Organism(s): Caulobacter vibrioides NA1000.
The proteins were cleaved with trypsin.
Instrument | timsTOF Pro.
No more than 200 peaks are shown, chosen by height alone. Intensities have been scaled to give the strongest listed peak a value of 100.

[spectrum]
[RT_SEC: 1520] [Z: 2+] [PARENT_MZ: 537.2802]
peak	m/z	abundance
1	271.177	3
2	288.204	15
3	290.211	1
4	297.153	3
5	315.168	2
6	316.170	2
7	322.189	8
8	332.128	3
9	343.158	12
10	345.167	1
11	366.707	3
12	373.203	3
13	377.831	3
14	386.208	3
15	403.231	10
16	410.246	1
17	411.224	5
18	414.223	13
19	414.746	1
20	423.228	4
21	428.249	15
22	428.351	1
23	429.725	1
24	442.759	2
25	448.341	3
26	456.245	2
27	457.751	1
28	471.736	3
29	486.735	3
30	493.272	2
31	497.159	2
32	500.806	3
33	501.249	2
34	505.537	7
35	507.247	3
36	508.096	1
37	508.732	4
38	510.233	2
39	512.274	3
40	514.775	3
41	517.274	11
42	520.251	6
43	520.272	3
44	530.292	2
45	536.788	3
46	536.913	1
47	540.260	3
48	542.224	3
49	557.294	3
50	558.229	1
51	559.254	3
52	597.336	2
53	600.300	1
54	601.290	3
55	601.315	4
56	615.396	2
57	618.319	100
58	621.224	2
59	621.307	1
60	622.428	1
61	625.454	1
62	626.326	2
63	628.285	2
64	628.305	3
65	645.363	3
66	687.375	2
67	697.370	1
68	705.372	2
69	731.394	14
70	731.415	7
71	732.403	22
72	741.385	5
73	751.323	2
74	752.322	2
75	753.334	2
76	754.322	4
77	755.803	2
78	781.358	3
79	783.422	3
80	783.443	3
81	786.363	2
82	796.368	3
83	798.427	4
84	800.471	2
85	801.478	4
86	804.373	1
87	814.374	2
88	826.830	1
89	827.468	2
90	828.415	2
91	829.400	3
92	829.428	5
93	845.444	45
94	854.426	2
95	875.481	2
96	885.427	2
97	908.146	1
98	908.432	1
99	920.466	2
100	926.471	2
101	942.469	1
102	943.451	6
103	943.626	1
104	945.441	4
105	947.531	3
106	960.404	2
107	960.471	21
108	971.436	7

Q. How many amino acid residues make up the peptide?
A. The peptide has 9 residues.

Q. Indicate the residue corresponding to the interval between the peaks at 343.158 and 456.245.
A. For a gap of 113.087, the match is leucine or isoleucine (L/I), with residue mass 113.084.

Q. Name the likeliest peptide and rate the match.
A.
1. LDNITNDLR	near certain, 99%

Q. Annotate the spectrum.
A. 271.177 = y2-NH3; 288.204 = y2; 315.168 = a3; 343.158 = b3; 386.208 = y3-NH3; 403.231 = y3; 414.223 = y7-H2O²⁺; 423.228 = y7²⁺; 428.249 = a4; 456.245 = b4; 471.736 = y8-H2O²⁺; 517.274 = y4; 540.260 = b5-NH3; 557.294 = b5; 600.300 = y5-H2O; 601.290 = y5-NH3; 618.319 = y5; 731.415 = y6; 786.363 = b7; 828.415 = y7-NH3; 845.444 = y7; 942.469 = y8-H2O; 943.451 = y8-NH3; 960.471 = y8